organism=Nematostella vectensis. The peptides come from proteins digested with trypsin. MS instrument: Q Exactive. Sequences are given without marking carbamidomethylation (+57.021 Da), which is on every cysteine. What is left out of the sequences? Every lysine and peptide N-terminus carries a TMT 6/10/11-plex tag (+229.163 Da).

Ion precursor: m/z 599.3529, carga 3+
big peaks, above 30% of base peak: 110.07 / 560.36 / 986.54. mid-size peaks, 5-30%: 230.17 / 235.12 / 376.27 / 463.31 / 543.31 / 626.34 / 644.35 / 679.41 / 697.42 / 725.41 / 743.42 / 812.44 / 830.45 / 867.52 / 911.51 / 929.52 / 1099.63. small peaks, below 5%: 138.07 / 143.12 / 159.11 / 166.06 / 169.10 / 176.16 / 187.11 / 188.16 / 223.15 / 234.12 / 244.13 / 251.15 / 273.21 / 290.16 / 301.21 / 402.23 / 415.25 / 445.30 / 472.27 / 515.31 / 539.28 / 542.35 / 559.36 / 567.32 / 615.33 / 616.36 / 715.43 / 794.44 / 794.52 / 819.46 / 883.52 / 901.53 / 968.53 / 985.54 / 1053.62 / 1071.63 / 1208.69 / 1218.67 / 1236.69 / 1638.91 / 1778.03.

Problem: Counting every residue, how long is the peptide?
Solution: Residues: 14.

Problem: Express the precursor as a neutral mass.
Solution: Evaluating 3 × (m/z − 1.00728) gives 1795.037 Da.

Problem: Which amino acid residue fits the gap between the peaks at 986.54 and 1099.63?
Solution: Subtraction gives 113.09, which matches the residue mass of leucine or isoleucine (L/I) (113.08).

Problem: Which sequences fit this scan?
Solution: ANGATVSVGIHPSK
Match confidence: 99%
Not ruled out: none close

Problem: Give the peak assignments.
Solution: 110.07 -> imm(H), 159.11 -> internal VS-CO, 169.10 -> internal VS-H2O, 187.11 -> internal VS, 223.15 -> y2-H2O++, 230.17 -> intact tag, 235.12 -> internal HP, 244.13 -> internal SVG, 251.15 -> internal IH, 273.21 -> a1, 301.21 -> b1, 376.27 -> y1, 415.25 -> b2, 445.30 -> y2-H2O, 463.31 -> y2, 472.27 -> b3, 515.31 -> a4, 542.35 -> y3-H2O, 543.31 -> b4, 560.36 -> y3, 616.36 -> a5, 626.34 -> b5-H2O, 644.35 -> b5, 679.41 -> y4-H2O, 697.42 -> y4, 715.43 -> a6, 725.41 -> b6-H2O, 743.42 -> b6, 812.44 -> b7-H2O, 830.45 -> b7, 867.52 -> y6, 901.53 -> a8, 911.51 -> b8-H2O, 929.52 -> b8, 968.53 -> b9-H2O, 986.54 -> b9, 1053.62 -> y8, 1071.63 -> a10, 1099.63 -> b10, 1208.69 -> a11, 1218.67 -> b11-H2O, 1236.69 -> b11

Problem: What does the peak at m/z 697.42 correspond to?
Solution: What appears at m/z 697.42 is y4, namely the last 4 residues (HPSK), charge 1+.